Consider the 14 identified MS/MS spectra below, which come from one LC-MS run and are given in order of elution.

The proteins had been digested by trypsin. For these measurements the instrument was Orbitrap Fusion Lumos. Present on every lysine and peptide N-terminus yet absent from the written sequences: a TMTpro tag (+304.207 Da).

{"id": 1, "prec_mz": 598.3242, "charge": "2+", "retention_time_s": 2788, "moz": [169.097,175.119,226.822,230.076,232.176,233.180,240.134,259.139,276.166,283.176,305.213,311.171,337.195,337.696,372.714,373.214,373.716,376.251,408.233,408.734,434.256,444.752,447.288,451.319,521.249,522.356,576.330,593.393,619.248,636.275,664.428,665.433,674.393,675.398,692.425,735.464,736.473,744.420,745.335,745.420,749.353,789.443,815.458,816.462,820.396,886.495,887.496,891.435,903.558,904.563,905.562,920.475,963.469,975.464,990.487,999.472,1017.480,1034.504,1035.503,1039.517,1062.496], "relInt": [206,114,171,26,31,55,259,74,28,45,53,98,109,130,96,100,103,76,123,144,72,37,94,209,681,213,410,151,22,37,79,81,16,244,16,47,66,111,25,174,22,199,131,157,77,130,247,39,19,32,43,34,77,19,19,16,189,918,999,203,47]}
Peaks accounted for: y4 521.249, b4 675.398, b5 789.443, y1 175.119, b2 447.288, y7 820.396, b1 376.251, y2-NH3 259.139, cleaved tag 305.213, y5 636.275, b6 920.475, y2 276.166, y6 749.353, y5-NH3 619.248
Best match: AALDNMTR, probability 0.99
Molecular formula: C43[13C]7H87N13[15N]2O16S | Measured neutral mass: 1194.634 Da

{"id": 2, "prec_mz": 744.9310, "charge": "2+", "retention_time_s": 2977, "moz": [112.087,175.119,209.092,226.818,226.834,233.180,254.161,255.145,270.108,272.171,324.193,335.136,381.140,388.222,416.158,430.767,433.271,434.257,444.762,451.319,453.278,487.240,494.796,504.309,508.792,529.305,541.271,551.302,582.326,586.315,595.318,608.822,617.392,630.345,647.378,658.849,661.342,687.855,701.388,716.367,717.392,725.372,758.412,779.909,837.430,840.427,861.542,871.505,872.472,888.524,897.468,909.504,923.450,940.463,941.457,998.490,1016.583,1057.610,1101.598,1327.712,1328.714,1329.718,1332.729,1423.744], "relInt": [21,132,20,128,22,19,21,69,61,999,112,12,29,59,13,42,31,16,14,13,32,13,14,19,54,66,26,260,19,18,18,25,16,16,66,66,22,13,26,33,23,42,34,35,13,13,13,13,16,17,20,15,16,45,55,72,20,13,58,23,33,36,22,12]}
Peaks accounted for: b1 433.271, b2 504.309, b3 617.392, y4 872.472, b5 909.504, y1 451.319
Best match: QAIYEEK, probability 0.90
Molecular formula: C55[13C]14H111N11[15N]4O20 | Measured neutral mass: 1487.847 Da

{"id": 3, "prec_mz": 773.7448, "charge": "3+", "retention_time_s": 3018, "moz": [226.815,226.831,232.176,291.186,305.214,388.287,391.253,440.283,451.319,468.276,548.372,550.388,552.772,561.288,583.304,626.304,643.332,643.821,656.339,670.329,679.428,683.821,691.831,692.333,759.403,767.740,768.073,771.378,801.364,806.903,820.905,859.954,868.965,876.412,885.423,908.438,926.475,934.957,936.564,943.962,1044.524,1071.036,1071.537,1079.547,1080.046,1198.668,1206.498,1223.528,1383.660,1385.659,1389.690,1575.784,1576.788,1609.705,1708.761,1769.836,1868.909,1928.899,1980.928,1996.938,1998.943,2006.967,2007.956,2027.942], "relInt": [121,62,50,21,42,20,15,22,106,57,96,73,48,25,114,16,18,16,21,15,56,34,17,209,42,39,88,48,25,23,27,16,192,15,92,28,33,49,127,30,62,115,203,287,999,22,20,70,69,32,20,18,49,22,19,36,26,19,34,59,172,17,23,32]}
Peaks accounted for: b9 2+ 692.333, y13 2+ 868.965, y6 936.564, b2 583.304, y1 451.319, b13 2+ 885.423, p-NH3 3+ 768.073, y2 550.388, b9 1383.660, b1 468.276, y3 679.428, b14 2+ 934.957, b7-NH3 2+ 552.772, b4 771.378, cleaved tag 305.214, p-H2O 3+ 767.740, b13 1769.836, b9-NH3 2+ 683.821, y14 2+ 926.475, b5 908.438, b12 2+ 820.905, b14 1868.909, b7 2+ 561.288, y8 1198.668, y5 2+ 440.283, y13-H2O 2+ 859.954, b8-NH3 2+ 626.304, b3 670.329, b13-H2O 2+ 876.412
Best match: YDSTHGRFDGTVEVK, probability 0.99
Molecular formula: C90[13C]14H161N23[15N]4O32 | Measured neutral mass: 2318.213 Da

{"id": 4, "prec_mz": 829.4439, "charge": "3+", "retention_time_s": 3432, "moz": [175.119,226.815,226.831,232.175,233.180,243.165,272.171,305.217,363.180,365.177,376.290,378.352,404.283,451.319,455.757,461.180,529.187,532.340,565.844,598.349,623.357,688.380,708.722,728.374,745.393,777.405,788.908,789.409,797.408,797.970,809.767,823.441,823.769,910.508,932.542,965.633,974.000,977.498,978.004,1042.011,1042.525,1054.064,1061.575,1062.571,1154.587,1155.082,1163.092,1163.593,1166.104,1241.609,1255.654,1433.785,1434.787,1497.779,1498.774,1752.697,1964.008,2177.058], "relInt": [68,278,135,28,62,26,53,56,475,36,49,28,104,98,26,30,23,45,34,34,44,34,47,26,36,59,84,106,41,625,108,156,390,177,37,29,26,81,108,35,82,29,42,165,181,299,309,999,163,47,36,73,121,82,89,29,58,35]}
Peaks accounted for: y3 363.180, p-NH3 3+ 823.769, y5 910.508, b14 2+ 1062.571, p-H2O 3+ 823.441, y15 2+ iso1 978.004, b12 2+ iso1 789.409, b1 404.283, b12 2+ 788.908, y15 2+ 977.498, y1 175.119, a1 376.290, y8 1241.609, b9 2+ 623.357, b8 2+ 565.844, y4-NH3 461.180, b14-NH3 2+ 1054.064, y5 2+ 455.757
Best match: VEGISALRDESDKDGMR, probability 0.90
Molecular formula: C91[13C]14H178N26[15N]4O36S | Measured neutral mass: 2485.310 Da

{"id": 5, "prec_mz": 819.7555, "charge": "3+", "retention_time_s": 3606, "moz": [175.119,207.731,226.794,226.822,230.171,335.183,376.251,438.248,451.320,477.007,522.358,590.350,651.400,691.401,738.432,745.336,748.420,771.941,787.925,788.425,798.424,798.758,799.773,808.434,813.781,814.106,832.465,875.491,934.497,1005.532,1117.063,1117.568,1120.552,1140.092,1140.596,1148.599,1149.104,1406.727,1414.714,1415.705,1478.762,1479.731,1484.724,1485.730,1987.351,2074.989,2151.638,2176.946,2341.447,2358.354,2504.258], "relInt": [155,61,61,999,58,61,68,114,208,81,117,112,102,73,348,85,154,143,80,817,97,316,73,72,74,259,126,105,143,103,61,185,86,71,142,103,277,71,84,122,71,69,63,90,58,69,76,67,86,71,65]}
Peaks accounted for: y4 738.432, y1 451.320, b5 748.420, b6 934.497, y2 522.358, y5 2+ 438.248, b3 590.350, y5 875.491, b7 1005.532, y3 651.400, p-CH4SO 3+ 798.424, b8 1120.552, b4 691.401
Best match: EGVTGWADTTM(ox)LHSEAK, probability 0.99
Molecular formula: C94[13C]14H171N23[15N]4O35S | Measured neutral mass: 2456.245 Da

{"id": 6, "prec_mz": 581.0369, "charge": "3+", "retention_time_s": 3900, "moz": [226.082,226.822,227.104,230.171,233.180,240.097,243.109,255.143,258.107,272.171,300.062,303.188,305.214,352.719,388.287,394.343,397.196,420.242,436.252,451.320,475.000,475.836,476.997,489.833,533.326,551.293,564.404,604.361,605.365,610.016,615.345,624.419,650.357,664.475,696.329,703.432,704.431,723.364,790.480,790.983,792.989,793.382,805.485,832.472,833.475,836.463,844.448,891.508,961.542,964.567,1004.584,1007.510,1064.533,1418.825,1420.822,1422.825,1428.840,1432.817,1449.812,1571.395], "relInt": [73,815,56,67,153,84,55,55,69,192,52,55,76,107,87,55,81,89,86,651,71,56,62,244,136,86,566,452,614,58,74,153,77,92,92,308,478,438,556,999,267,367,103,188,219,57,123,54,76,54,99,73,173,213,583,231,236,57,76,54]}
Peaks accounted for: b3 2+ 489.833, b6 2+ 624.419, y9 1004.584, y5 551.293, y6 650.357, cleaved tag 305.214, y8 891.508
Best match: KLQLVGVGYR, probability 0.90
Molecular formula: C68[13C]14H139N17[15N]4O19 | Measured neutral mass: 1740.089 Da

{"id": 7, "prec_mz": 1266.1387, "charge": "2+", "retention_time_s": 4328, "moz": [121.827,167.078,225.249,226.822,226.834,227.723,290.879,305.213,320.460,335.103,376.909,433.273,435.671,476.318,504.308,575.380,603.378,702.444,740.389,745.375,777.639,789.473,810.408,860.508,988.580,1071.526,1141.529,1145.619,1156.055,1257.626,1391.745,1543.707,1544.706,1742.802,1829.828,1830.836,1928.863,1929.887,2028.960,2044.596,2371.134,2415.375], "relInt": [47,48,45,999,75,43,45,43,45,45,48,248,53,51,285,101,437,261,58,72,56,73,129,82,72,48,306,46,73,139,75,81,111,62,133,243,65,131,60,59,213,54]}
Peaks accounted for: b3 603.378, y11 1141.529, b2 504.308, b4 702.444, b1 433.273, y18 iso1 1830.836, p-NH3 2+ 1257.626, y18 1829.828, y8 810.408, y15 iso1 1544.706, a3 575.380, b6 860.508, y15 1543.707, b5 789.473, b7 988.580, y17 1742.802, a2 476.318, b9-NH3 1145.619, cleaved tag 305.213
Best match: QAVVSAQSSLDAMEAGYSVGTR, probability 0.90
Molecular formula: C100[13C]7H176N28[15N]2O38S | Measured neutral mass: 2530.263 Da

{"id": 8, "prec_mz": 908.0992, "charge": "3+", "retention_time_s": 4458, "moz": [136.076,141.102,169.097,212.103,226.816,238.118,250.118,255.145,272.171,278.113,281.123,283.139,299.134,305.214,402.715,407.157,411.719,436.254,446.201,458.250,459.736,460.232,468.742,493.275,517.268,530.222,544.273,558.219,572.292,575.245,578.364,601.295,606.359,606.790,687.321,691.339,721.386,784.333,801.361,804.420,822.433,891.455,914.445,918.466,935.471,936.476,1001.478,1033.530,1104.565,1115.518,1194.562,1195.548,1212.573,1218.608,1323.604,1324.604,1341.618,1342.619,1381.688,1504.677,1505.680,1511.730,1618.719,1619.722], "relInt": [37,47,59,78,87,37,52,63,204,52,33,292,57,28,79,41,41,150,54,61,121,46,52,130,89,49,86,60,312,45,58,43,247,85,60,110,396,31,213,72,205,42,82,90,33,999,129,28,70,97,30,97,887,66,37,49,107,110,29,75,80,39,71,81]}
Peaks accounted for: b6 936.476, y10 1212.573, b4 721.386, y4 572.292, int(NPA) 283.139, b3 606.359, y6 801.361, b5 822.433, y2 272.171, b1 436.254, b2 493.275, y8 1001.478, y11 iso1 1342.619, y11 1341.618, y10-NH3 1195.548, y9 1115.518, b6-H2O 918.466, y10 2+ 606.790, y7 914.445, y13 iso1 1619.722, y12 iso1 1505.680, int(NP) 212.103, y12 1504.677, b5-H2O 804.420, y13 1618.719, b8 1104.565, b9 1218.608, y2-NH3 255.145, y3 458.250, y5 687.321, int(PA) 169.097, a3 578.364, int(PNS) 299.134, int(PANY) 446.201, int(NY) 278.113, int(NY-CO) 250.118, y11-H2O iso1 1324.604, int(PA-CO) 141.102, int(PANYE) 575.245, int(NYE) 407.157, imm Y 136.076, y11-H2O 1323.604, int(PNS-H2O) 281.123, y6-NH3 784.333, y10-H2O 1194.562, b7 1033.530, cleaved tag 305.214
Best match: MGIDTNPANYEPNSINDNWPR, probability 0.99
Molecular formula: C111[13C]7H177N31[15N]2O39S | Measured neutral mass: 2721.276 Da

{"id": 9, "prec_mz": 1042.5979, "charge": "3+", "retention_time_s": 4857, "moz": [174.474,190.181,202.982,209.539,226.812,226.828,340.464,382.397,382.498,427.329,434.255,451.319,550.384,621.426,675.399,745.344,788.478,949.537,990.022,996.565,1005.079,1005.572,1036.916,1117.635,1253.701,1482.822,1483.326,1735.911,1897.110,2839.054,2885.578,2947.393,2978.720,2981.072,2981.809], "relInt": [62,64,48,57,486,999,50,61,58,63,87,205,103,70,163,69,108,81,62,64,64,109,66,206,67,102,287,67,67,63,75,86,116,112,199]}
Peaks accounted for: b7 1117.635, y1 451.319, b3 675.399, y13 2+ iso1 1005.572, b4 788.478, y2 550.384, b1 434.255, y3 621.426, p-NH3 3+ 1036.916, y13 2+ 1005.079, y13-NH3 2+ 996.565
Best match: EQIITLDLPKDTEEEAAAVK, probability 0.90
Molecular formula: C120[13C]21H236N26[15N]6O45 | Measured neutral mass: 3124.772 Da

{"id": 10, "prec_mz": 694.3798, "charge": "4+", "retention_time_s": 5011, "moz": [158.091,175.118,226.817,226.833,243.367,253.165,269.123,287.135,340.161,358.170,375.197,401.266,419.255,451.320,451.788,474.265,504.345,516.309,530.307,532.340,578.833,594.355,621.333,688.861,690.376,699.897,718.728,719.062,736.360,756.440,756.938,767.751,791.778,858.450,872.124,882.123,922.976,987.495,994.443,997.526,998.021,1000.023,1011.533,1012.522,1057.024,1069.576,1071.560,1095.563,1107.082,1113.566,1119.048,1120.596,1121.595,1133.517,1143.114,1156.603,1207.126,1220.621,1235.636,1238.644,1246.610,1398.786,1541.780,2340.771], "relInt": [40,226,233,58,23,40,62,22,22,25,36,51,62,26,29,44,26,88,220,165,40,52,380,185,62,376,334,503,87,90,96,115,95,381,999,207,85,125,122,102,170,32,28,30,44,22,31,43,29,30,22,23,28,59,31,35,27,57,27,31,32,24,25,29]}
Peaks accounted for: b15 3+ iso1 719.062, y14 2+ 858.450, y5 621.333, b9 2+ 699.897, b15 3+ 718.728, y1 175.118, b6 2+ 530.307, y11 2+ 688.861, b2 532.340, y16 2+ 987.495, y8 994.443, b16 3+ 767.751, b10 2+ iso1 756.938, b10 2+ 756.440, y6 736.360, y15 2+ 922.976, b1 419.255, y9-NH3 1133.517, b12 3+ 594.355, b4 2+ 401.266, y4 474.265, y17-NH3 2+ 1057.024, y1-NH3 158.091, b7 2+ 578.833, y3 375.197, y10-NH3 1246.610, y18-NH3 2+ 1113.566, a2 504.345, y3-NH3 358.170, b9 1398.786, y2-NH3 287.135
Best match: NLLREEPLEILREEDFVAER, probability 0.99
Molecular formula: C116[13C]7H201N31[15N]2O39 | Measured neutral mass: 2773.490 Da

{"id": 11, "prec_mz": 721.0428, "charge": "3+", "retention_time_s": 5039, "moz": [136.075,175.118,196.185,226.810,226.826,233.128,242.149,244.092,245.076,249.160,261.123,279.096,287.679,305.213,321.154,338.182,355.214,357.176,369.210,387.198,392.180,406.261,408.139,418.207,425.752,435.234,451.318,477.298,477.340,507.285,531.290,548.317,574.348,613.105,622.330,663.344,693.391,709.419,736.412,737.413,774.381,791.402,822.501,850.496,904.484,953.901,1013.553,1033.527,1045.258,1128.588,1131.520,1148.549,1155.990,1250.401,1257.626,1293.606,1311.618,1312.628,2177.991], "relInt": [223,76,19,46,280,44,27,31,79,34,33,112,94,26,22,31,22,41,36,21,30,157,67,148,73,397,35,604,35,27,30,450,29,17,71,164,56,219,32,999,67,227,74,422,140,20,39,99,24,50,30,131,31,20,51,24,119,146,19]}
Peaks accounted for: b4 737.413, b2 477.298, y4 548.317, b5 850.496, y3 435.234, y6 791.402, imm Y 136.075, a4 709.419, y5 663.344, b1 406.261, y3-NH3 418.207, y10 iso1 1312.628, y7 904.484, y9 1148.549, y10 1311.618, int(YD) 279.096, y8 1033.527, int(DE) 245.076, y1 175.118, a5 822.501, int(YDE) 408.139, y6-NH3 774.381, b8 1257.626, b7 1128.588, int(PY-CO) 233.128, int(LQD) 357.176, b6 1013.553, int(PY) 261.123, int(QD) 244.092, y2 338.182, int(IYD) 392.180, y4-NH3 531.290, y9-NH3 1131.520, b3 574.348, int(LQ) 242.149, cleaved tag 305.213, y10-H2O 1293.606, y2-NH3 321.154, y6-H2O 2+ 387.198
Best match: TAPYIYDELQDLPYR, probability 0.99
Molecular formula: C94[13C]7H150N20[15N]2O30 | Measured neutral mass: 2160.107 Da

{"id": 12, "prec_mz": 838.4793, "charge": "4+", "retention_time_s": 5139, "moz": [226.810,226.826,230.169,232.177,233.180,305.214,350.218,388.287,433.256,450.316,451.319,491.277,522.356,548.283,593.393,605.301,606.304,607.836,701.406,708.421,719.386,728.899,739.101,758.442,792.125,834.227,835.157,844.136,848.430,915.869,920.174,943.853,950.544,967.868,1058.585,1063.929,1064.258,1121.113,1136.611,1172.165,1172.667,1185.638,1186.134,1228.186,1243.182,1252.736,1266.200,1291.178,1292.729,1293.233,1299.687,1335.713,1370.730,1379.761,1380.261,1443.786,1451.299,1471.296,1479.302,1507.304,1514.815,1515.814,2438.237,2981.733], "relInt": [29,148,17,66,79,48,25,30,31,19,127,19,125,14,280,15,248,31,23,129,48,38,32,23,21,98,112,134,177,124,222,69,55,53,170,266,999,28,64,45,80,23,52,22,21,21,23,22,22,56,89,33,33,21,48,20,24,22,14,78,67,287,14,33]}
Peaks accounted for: y3 593.393, b3 606.304, b19 3+ 920.174, b5 848.430, b17 3+ 844.136, y4 708.421, y1 451.319, y2 522.356, y19 3+ 915.869, y17 3+ 835.157, p-NH3 4+ 834.227, b20 3+ 943.853, y8 1136.611, y6 950.544, cleaved tag 305.214, b19 2+ iso1 1380.261, b4 719.386, b10 2+ 728.899, b14 3+ 739.101, b8 2+ 607.836, b13 3+ 701.406, b19 2+ 1379.761, b2 491.277
Best match: GEDIEPLRLEVNKLGEELDAAK, probability 0.99
Molecular formula: C129[13C]21H251N31[15N]6O47 | Measured neutral mass: 3349.888 Da

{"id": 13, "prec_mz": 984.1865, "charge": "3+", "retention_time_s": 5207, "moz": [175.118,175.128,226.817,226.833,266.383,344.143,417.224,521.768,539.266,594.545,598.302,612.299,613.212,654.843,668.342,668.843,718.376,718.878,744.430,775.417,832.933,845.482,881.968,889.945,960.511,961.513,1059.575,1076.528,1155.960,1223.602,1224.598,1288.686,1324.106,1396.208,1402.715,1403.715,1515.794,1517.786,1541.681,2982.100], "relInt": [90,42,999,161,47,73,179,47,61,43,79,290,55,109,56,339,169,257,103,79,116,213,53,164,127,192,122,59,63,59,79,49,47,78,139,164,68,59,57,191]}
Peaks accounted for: b10 2+ 668.843, b9 2+ 612.299, b11 2+ iso1 718.878, y9 845.482, b5 2+ 417.224, b11 2+ 718.376, y14 iso1 1403.715, b14 2+ 889.945, y14 1402.715, y10 960.511, y11 1059.575, y8 744.430, y1 175.118, b9 iso1 1224.598, int(IDD) 344.143, y15 1515.794, b9 1223.602, b8 1076.528
Best match: RAEGDGEGFIVIDDLVDTGGTAVAIR, probability 0.90
Molecular formula: C121[13C]7H209N33[15N]2O44 | Measured neutral mass: 2949.538 Da

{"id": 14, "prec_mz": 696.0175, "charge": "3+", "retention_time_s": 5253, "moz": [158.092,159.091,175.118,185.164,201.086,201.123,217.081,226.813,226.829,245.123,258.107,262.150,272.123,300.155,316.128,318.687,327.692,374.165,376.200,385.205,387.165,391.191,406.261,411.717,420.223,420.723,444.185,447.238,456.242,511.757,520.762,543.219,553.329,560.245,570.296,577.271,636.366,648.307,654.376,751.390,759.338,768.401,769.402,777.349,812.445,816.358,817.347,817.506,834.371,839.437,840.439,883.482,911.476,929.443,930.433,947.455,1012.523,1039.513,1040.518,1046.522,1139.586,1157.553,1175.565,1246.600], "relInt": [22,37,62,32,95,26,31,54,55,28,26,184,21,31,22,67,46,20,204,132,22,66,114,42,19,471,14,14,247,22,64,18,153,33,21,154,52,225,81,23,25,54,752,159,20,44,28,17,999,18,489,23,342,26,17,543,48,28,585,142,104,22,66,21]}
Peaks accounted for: y7 834.371, b4 769.402, b7 1040.518, y8 947.455, b5 840.439, b6 911.476, y5 648.307, y2 262.150, y6 777.349, y4 577.271, b2 553.329, y9 1046.522, b1 406.261, b8 1139.586, int(AE) 201.086, b3 654.376, y3 391.191, y10 1175.565, y1 175.118, b3-H2O 636.366, a7 1012.523, y7-H2O 816.358, imm W 159.091, y4-NH3 560.245, int(AEV) 300.155, int(TD) 217.081, y2-NH3 245.123, y7-NH3 817.347, int(DAA) 258.107, y8-H2O 929.443, y6-H2O 759.338, a6 883.482, b4-H2O 751.390, y1-NH3 158.092, int(WE) 316.128, y10-H2O 1157.553, int(EAW) 387.165, int(AAE) 272.123, y11 1246.600, a5 812.445, y3-NH3 374.165, y8-NH3 930.433, int(GEAW) 444.185
Best match: TFTDAAEVIGEAWESR, probability 0.99
Molecular formula: C86[13C]7H141N21[15N]2O31 | Measured neutral mass: 2085.031 Da